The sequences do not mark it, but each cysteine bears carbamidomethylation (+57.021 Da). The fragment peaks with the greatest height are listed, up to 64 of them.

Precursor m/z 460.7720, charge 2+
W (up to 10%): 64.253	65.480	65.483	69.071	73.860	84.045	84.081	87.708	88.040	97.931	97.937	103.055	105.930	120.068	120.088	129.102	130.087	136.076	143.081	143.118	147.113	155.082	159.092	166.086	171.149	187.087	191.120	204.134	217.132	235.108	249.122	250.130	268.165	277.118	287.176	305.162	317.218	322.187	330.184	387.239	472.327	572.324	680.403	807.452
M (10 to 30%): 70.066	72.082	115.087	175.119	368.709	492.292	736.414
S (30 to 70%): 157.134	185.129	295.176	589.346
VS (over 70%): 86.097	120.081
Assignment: IAFPGIFR
Match probability: 99%
Runners-up: -
Calculated monoisotopic mass: 919.5280 Da; Precursor mass error: +1.6 ppm; Matched intensity: 81%; Bonds covered: 6 of 7; Stretches of unproven order: G5-I6
Marked peaks: 70.066 [imm. P], 86.097 [imm. L/I], 120.081 [imm. F], 155.082 [int. PG], 157.134 [a2], 175.119 [y1], 185.129 [b2], 268.165 [int. PGI], 295.176 [y5²⁺], 305.162 [y2-NH3], 322.187 [y2], 368.709 [y6²⁺], 492.292 [y4], 572.324 [y5-NH3], 589.346 [y5], 736.414 [y6], 807.452 [y7]

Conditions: Sample source (organism): Nematostella vectensis. The proteins underwent trypsin digestion. Spectra were acquired by HCD fragmentation; the instrument was Q Exactive.